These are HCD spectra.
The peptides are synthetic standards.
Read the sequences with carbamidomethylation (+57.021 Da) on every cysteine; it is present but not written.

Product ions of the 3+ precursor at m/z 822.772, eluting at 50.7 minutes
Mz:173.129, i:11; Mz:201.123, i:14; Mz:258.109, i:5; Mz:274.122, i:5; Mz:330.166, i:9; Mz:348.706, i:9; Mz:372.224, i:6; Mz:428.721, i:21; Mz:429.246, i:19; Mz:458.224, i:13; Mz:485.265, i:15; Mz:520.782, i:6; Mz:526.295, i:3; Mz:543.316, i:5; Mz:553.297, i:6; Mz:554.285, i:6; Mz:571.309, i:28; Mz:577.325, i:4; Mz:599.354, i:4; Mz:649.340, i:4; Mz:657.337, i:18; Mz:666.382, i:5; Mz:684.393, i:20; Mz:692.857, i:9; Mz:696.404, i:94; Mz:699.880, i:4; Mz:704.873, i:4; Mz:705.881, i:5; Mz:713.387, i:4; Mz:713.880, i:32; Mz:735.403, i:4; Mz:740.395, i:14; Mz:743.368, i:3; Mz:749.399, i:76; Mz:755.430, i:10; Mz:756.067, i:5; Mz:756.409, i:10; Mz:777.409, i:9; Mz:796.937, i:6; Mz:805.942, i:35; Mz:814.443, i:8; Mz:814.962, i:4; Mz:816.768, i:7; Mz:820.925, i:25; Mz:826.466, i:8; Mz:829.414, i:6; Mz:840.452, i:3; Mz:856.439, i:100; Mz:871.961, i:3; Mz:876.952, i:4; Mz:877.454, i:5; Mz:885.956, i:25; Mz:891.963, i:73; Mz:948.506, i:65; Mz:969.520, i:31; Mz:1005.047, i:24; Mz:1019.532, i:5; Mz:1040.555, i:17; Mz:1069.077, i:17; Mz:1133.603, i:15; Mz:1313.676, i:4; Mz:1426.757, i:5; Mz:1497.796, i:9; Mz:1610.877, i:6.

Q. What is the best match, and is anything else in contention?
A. SLEQLIAASREDLALCPGLGPQK (very strong)

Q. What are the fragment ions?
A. 856.439 (y8) | 696.404 (y7) | 749.399 (b14^2+) | 891.963 (y17^2+) | 948.506 (y18^2+) | 805.942 (b15^2+) | 713.880 (b13^2+) | 969.520 (y9) | 571.309 (b5) | 885.956 (b16^2+) | 820.925 (y15^2+) | 1005.047 (y19^2+) | 428.721 (y8^2+) | 684.393 (b6) | 429.246 (y4) | 657.337 (b12^2+) | 1069.077 (y20^2+) | 1040.555 (y10) | 485.265 (y9^2+) | 1133.603 (y21^2+) | 740.395 (b14-H2O^2+) | 201.123 (b2) | 458.224 (b4) | 173.129 (a2) | 755.430 (b7) | 348.706 (y7^2+) | 330.166 (b3) | 1497.796 (b14) | 777.409 (y14^2+) | 826.466 (b8) | 816.768 (parent-H2O^3+) | 553.297 (b5-H2O) | 1610.877 (b15) | 520.782 (y10^2+) | 372.224 (y3) | 554.285 (b5-NH3) | 796.937 (b15-H2O^2+) | 543.316 (a5) | 258.109 (int. EQ) | 877.454 (b16-H2O^2+ iso1) | 274.122 (int. LC) | 666.382 (b6-H2O) | 1019.532 (b19^2+) | 756.067 (y21^3+) | 1426.757 (b13) | 1313.676 (b12) | 876.952 (b16-H2O^2+) | 599.354 (y6) | 577.325 (y11^2+) | 704.873 (b13-H2O^2+) | 526.295 (b10-H2O^2+)